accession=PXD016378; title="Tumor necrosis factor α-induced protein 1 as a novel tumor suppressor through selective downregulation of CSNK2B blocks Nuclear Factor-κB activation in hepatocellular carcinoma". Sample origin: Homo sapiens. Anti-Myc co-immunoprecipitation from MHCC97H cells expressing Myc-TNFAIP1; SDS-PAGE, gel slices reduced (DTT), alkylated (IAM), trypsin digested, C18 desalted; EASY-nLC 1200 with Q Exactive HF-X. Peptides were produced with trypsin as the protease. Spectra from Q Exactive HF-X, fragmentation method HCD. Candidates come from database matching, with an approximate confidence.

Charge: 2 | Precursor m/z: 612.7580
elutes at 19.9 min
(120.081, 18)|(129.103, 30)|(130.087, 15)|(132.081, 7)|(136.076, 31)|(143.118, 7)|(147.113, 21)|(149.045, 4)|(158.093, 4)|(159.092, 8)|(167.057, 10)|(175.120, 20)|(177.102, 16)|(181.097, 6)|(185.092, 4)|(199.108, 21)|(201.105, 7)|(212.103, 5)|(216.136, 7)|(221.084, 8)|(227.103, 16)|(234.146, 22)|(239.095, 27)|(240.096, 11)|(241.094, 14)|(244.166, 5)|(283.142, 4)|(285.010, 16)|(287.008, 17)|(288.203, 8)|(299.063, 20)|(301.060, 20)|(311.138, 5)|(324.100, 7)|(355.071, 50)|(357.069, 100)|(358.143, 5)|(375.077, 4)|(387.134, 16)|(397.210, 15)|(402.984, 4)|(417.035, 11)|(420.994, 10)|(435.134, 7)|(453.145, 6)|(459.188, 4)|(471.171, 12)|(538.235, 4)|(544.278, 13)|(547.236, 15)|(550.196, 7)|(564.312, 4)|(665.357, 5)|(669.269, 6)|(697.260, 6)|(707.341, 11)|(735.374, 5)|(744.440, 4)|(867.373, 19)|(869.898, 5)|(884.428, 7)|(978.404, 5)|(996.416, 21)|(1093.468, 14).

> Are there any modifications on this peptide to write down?
Yes, report carbamidomethylation on C4.

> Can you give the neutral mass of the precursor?
Take the m/z, subtract 1.00728, multiply what remains by 2, and you get 1223.501 Da.

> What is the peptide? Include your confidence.
MPEC(cam)YFYSK
Chance of being right: 0.99
Lower-ranked matches: none found

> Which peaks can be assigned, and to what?
147.113: y_1 +K | 234.146: y_2 +S | 397.210: y_3 +Y | 544.278: y_4 +F | 707.341: y_5 +Y | 867.373: y_6 +C(cam) | 996.416: y_7 +E | 1093.468: y_8 +P | 547.236: y_8^2 | 358.143: b_3 +MPE | 129.103: y_1-H2O | 130.087: y_1-NH3 | 216.136: y_2-H2O | 978.404: y_7-H2O | 538.235: y_8-H2O^2 | 201.105: a_2 | 387.134: internal PEC(cam) | 435.134: internal EC(cam)Y-H2O | 453.145: internal EC(cam)Y | 471.171: internal C(cam)YF | 550.196: internal PEC(cam)Y | 120.081: Imm-F | 136.076: Imm-Y

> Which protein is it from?
Putative cleavage and polyadenylation specificity factor subunit 4-like protein (CPSF4L, A6NMK7), residues 93 to 101; the same sequence is also encoded elsewhere (other genes: 1).

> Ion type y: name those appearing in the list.
y1, y2, y3, y4, y5, y6, y7 and y8.

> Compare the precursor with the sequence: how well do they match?
From the calculated m/z, 612.7568, an error of +1.9 ppm follows.

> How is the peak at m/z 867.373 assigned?
That's y_6 at m/z 867.373, in other words the last 6 residues (CYFYSK), charge 1+.